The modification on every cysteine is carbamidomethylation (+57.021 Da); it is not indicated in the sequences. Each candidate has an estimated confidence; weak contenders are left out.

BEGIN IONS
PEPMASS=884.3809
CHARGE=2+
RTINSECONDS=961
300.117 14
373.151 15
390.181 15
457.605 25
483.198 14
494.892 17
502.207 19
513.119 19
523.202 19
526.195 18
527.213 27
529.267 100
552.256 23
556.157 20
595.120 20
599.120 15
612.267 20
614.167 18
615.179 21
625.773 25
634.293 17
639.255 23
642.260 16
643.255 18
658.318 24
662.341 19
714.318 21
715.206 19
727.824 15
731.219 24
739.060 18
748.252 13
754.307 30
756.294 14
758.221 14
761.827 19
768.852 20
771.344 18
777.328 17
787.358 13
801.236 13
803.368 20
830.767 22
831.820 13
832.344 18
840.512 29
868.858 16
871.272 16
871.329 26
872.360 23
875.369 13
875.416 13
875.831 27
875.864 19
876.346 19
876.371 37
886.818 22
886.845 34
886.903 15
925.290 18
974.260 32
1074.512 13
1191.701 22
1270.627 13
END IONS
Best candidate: PMSWHDNLEEPADAR
Probability correct: 70%
Other possibilities: none of these (30%)
Measured neutral mass: 1766.747 Da
Interpreted peaks: 529.267 = y5; 658.318 = y6; 787.358 = y7; 502.207 = b4; 754.307 = b6; 761.827 = b13++; 875.864 = p-NH3++; 876.371 = p-NH3++ isotope

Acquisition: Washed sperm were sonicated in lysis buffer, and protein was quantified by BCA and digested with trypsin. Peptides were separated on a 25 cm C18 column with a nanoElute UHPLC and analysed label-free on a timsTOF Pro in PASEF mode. Recorded for this sample: organism: Macaca fascicularis; material: sperm. Peptides were produced with trypsin as the protease. Tandem mass spectra were obtained on timsTOF Pro.